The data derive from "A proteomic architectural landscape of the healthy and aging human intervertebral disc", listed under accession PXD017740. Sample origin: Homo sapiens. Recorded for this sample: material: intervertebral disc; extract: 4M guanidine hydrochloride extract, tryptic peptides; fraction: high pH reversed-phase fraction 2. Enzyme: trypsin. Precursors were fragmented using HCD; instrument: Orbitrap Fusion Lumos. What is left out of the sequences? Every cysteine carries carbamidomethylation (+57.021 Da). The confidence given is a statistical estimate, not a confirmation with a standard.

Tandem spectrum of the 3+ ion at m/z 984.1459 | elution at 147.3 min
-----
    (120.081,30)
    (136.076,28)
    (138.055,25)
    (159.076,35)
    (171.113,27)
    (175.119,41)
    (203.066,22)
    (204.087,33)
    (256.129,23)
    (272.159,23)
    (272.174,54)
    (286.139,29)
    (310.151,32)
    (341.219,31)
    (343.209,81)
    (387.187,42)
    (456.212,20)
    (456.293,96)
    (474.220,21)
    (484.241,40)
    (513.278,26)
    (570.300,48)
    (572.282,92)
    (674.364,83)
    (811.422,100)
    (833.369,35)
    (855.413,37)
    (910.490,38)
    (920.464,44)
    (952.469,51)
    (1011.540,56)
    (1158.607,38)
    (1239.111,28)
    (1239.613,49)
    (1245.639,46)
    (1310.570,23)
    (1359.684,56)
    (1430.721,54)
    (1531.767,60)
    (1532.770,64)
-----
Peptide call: TGLDSPTGIDFSDITANSFTVHW(+31.99)IAPR
Conf.: fairly high
Mods: dioxidation on W23; Formula: C131H196N34O44; Share of listed intensity explained: 71%; Bond coverage: 17 of 26; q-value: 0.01; Source protein: Fibronectin (FN1, P02751); Protein positions: 1447-1473; Order not fixed by the main ion series: T1-G2, P6-I14
Ions assigned:
  811.422 y6+
  456.293 y4+
  674.364 y5+
  343.209 y3+
  1532.770 y13+ isotope
  1531.767 y13+
  1359.684 y11+
  1011.540 y8+
  1430.721 y12+
  272.174 y2+
  1239.613 y22++ isotope
  1245.639 y10+
  387.187 b4+
  175.119 y1+
  484.241 PTGID internal
  1158.607 y9+
  910.490 y7+
  159.076 b2+
  120.081 Imm-F
  286.139 GLD internal
  1239.111 y22++
  171.113 GL internal
  272.159 b3+
  256.129 PTG internal
  203.066 DS internal
  474.220 b5+
  456.212 b5-H2O+